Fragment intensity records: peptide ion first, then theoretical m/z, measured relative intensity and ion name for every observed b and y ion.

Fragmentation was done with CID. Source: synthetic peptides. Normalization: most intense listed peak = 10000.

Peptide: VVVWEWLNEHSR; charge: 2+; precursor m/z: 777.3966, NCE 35
1) [262.151, 900] [y2]
2) [298.213, 700] [b3]
3) [399.210, 1500] [y3]
4) [471.233, 600] [y7²⁺]
5) [484.292, 900] [b4]
6) [528.253, 1700] [y4]
7) [535.754, 500] [y8²⁺]
8) [613.334, 1600] [b5]
9) [628.794, 3501] [y9²⁺]
10) [642.295, 5000] [y5]
11) [646.825, 200] [b10²⁺]
12) [678.328, 10000] [y10²⁺]
13) [690.341, 100] [b11²⁺]
14) [727.862, 1000] [y11²⁺]
15) [755.379, 4900] [y6]
16) [799.414, 900] [b6]
17) [912.498, 1300] [b7]
18) [941.459, 7900] [y7]
19) [1026.541, 500] [b8]
20) [1070.501, 5200] [y8]
21) [1155.583, 600] [b9]
22) [1256.581, 3101] [y9]
23) [1292.642, 1000] [b10]
24) [1355.649, 1100] [y10]
25) [1379.674, 400] [b11]

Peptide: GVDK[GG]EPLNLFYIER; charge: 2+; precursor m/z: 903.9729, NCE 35
1) [304.162, 400] [y2]
2) [417.246, 700] [y3]
3) [514.262, 500] [b4]
4) [580.309, 2000] [y4]
5) [582.824, 100] [y9²⁺]
6) [643.305, 3101] [b5]
7) [727.377, 1801] [y5]
8) [740.357, 100] [b6]
9) [768.414, 1600] [y11²⁺]
10) [816.917, 500] [b13²⁺]
11) [825.928, 1500] [y12²⁺]
12) [840.461, 1200] [y6]
13) [853.441, 700] [b7]
14) [875.462, 500] [y13²⁺]
15) [954.504, 1300] [y7]
16) [967.484, 400] [b8]
17) [1067.588, 200] [y8]
18) [1080.568, 700] [b9]
19) [1164.641, 10000] [y9]
20) [1227.637, 1000] [b10]
21) [1293.684, 2000] [y10]
22) [1390.700, 700] [b11]
23) [1503.784, 600] [b12]
24) [1632.827, 400] [b13]

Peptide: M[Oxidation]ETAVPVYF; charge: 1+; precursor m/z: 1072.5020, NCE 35
1) [329.150, 900] [y2]
2) [378.133, 200] [b3]
3) [449.170, 400] [b4]
4) [525.271, 10000] [y4]
5) [548.238, 2700] [b5]
6) [624.339, 600] [y5]
7) [645.291, 400] [b6]
8) [695.376, 200] [y6]
9) [744.360, 1500] [b7]
10) [796.424, 200] [y7]
11) [907.423, 3401] [b8]

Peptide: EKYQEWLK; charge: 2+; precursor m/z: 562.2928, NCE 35
1) [258.145, 400] [b2]
2) [260.197, 1000] [y2]
3) [352.192, 200] [y5²⁺]
4) [421.208, 1100] [b3]
5) [433.724, 300] [y6²⁺]
6) [446.276, 3000] [y3]
7) [489.240, 400] [b7²⁺]
8) [497.771, 3301] [y7²⁺]
9) [549.267, 200] [b4]
10) [575.319, 2500] [y4]
11) [678.309, 700] [b5]
12) [703.377, 3000] [y5]
13) [864.389, 300] [b6]
14) [866.441, 10000] [y6]
15) [977.473, 1400] [b7]
16) [994.536, 100] [y7]

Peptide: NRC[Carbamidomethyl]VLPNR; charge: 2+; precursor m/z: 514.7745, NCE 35
1) [175.119, 1899] [y1]
2) [271.151, 1400] [b2]
3) [289.162, 200] [y2]
4) [370.697, 700] [b6²⁺]
5) [379.703, 200] [y6²⁺]
6) [386.215, 5801] [y3]
7) [427.719, 300] [b7²⁺]
8) [431.182, 600] [b3]
9) [457.753, 800] [y7²⁺]
10) [499.299, 3301] [y4]
11) [530.250, 1200] [b4]
12) [598.367, 2700] [y5]
13) [643.334, 10000] [b5]
14) [740.387, 300] [b6]
15) [758.398, 5898] [y6]
16) [854.430, 4299] [b7]

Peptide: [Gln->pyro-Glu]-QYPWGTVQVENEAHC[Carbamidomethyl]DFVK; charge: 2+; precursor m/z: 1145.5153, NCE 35
1) [372.155, 300] [b3]
2) [393.250, 700] [y3]
3) [508.277, 600] [y4]
4) [558.235, 700] [b4]
5) [560.248, 200] [y9²⁺]
6) [615.256, 1200] [b5]
7) [668.307, 2200] [y5]
8) [716.304, 1300] [b6]
9) [738.333, 300] [y12²⁺]
10) [787.867, 800] [y13²⁺]
11) [805.366, 3101] [y6]
12) [815.372, 500] [b7]
13) [838.391, 800] [y14²⁺]
14) [866.902, 3501] [y15²⁺]
15) [876.403, 3101] [y7]
16) [943.431, 300] [b8]
17) [959.941, 200] [y16²⁺]
18) [1005.446, 1400] [y8]
19) [1008.468, 10000] [y17²⁺]
20) [1042.499, 2400] [b9]
21) [1119.489, 3701] [y9]
22) [1248.531, 6802] [y10]
23) [1347.600, 4399] [y11]
24) [1414.627, 900] [b12]
25) [1475.658, 3701] [y12]
26) [1485.664, 100] [b13]
27) [1574.727, 1801] [y13]
28) [1622.723, 900] [b14]
29) [1675.774, 400] [y14]
30) [1732.796, 600] [y15]
31) [1782.754, 300] [b15]
32) [1897.781, 800] [b16]

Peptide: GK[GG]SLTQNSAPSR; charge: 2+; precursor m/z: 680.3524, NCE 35
1) [262.151, 500] [y2]
2) [300.167, 1300] [b2]
3) [359.204, 10000] [y3]
4) [387.199, 700] [b3]
5) [430.241, 5601] [y4]
6) [430.715, 300] [y8²⁺]
7) [465.736, 500] [b8²⁺]
8) [500.283, 700] [b4]
9) [501.254, 100] [b9²⁺]
10) [517.273, 1600] [y5]
11) [549.781, 200] [b10²⁺]
12) [593.297, 200] [b11²⁺]
13) [601.330, 1000] [b5]
14) [631.316, 2500] [y6]
15) [651.842, 3000] [y11²⁺]
16) [729.389, 700] [b6]
17) [759.374, 3701] [y7]
18) [843.432, 1000] [b7]
19) [860.422, 2400] [y8]
20) [930.464, 1200] [b8]
21) [973.506, 1100] [y9]
22) [1001.501, 4399] [b9]
23) [1060.538, 3799] [y10]
24) [1098.554, 200] [b10]

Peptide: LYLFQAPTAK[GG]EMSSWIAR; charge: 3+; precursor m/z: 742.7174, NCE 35
1) [246.156, 200] [y2]
2) [277.155, 1700] [b2]
3) [359.240, 300] [y3]
4) [360.195, 200] [y6²⁺]
5) [390.239, 1100] [b3]
6) [425.716, 200] [y7²⁺]
7) [537.307, 400] [b4]
8) [545.319, 500] [y4]
9) [611.306, 700] [y9²⁺]
10) [624.343, 300] [b10²⁺]
11) [632.352, 900] [y5]
12) [646.824, 500] [y10²⁺]
13) [665.366, 800] [b5]
14) [688.864, 700] [b11²⁺]
15) [697.348, 600] [y11²⁺]
16) [719.383, 1700] [y6]
17) [745.875, 200] [y12²⁺]
18) [754.384, 200] [b12²⁺]
19) [781.393, 3000] [y13²⁺]
20) [797.900, 300] [b13²⁺]
21) [833.456, 200] [b7]
22) [841.416, 300] [b14²⁺]
23) [845.422, 3301] [y14²⁺]
24) [850.424, 1100] [y7]
25) [918.957, 3601] [y15²⁺]
26) [934.503, 400] [b8]
27) [975.499, 10000] [y16²⁺]
28) [979.467, 1000] [y8]
29) [990.998, 600] [b16²⁺]
30) [1005.540, 200] [b9]
31) [1026.517, 200] [b17²⁺]
32) [1057.030, 800] [y17²⁺]
33) [1221.604, 200] [y9]
34) [1292.642, 100] [y10]
35) [1490.742, 100] [y12]

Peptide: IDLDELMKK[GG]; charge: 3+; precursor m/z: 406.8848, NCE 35
1) [229.118, 2900] [b2]
2) [260.649, 200] [y3²⁺]
3) [261.156, 400] [y1]
4) [317.191, 200] [y4²⁺]
5) [342.202, 200] [b3]
6) [381.713, 900] [y5²⁺]
7) [389.251, 800] [y2]
8) [439.226, 1100] [y6²⁺]
9) [457.229, 200] [b4]
10) [495.768, 6299] [y7²⁺]
11) [520.291, 1200] [y3]
12) [553.282, 10000] [y8²⁺]
13) [586.272, 700] [b5]
14) [633.375, 500] [y4]
15) [699.356, 200] [b6]
16) [762.418, 400] [y5]
17) [877.445, 300] [y6]

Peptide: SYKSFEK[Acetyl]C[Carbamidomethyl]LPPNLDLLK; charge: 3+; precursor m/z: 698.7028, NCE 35
1) [244.658, 100] [y4²⁺]
2) [373.281, 200] [y3]
3) [379.198, 300] [b3]
4) [406.747, 100] [y7²⁺]
5) [455.274, 6001] [y8²⁺]
6) [456.727, 400] [b7²⁺]
7) [511.816, 500] [y9²⁺]
8) [536.742, 1200] [b8²⁺]
9) [591.831, 800] [y10²⁺]
10) [593.284, 6499] [b9²⁺]
11) [601.392, 300] [y5]
12) [613.298, 400] [b5]
13) [641.810, 800] [b10²⁺]
14) [676.884, 1200] [y11²⁺]
15) [690.337, 600] [b11²⁺]
16) [715.435, 100] [y6]
17) [742.341, 200] [b6]
18) [747.358, 100] [b12²⁺]
19) [803.900, 200] [b13²⁺]
20) [812.488, 900] [y7]
21) [814.939, 200] [y13²⁺]
22) [858.455, 200] [y14²⁺]
23) [861.414, 200] [b14²⁺]
24) [909.540, 10000] [y8]
25) [912.446, 400] [b7]
26) [917.956, 200] [b15²⁺]
27) [922.503, 500] [y15²⁺]
28) [974.498, 800] [b16²⁺]
29) [1022.624, 400] [y9]
30) [1072.477, 600] [b8]
31) [1182.655, 200] [y10]
32) [1185.561, 2300] [b9]

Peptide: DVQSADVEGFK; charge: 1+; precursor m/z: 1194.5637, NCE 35
1) [343.161, 200] [b3]
2) [351.203, 900] [y3]
3) [430.193, 400] [b4]
4) [480.245, 3799] [y4]
5) [501.230, 600] [b5]
6) [579.314, 7900] [y5]
7) [616.257, 1600] [b6]
8) [694.341, 3701] [y6]
9) [715.326, 1700] [b7]
10) [765.378, 1899] [y7]
11) [844.368, 2000] [b8]
12) [852.410, 4700] [y8]
13) [901.390, 1801] [b9]
14) [980.468, 1200] [y9]
15) [1048.458, 2300] [b10]
16) [1079.537, 10000] [y10]

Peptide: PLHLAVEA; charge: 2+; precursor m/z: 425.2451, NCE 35
1) [219.098, 700] [y2]
2) [316.200, 600] [b6²⁺]
3) [318.166, 400] [y3]
4) [348.203, 400] [b3]
5) [380.721, 10000] [b7²⁺]
6) [389.203, 700] [y4]
7) [461.287, 400] [b4]
8) [502.287, 200] [y5]
9) [532.324, 1100] [b5]
10) [631.393, 3000] [b6]
11) [760.435, 1200] [b7]

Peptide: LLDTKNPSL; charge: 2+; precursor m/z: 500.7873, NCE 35
1) [227.175, 3401] [b2]
2) [316.187, 600] [y3]
3) [342.202, 1100] [b3]
4) [387.703, 300] [y7²⁺]
5) [391.724, 100] [b7²⁺]
6) [430.230, 300] [y4]
7) [435.240, 3000] [b8²⁺]
8) [443.250, 800] [b4]
9) [444.245, 700] [y8²⁺]
10) [558.325, 700] [y5]
11) [571.345, 200] [b5]
12) [659.372, 1400] [y6]
13) [685.388, 500] [b6]
14) [774.399, 10000] [y7]
15) [869.473, 500] [b8]
16) [887.483, 300] [y8]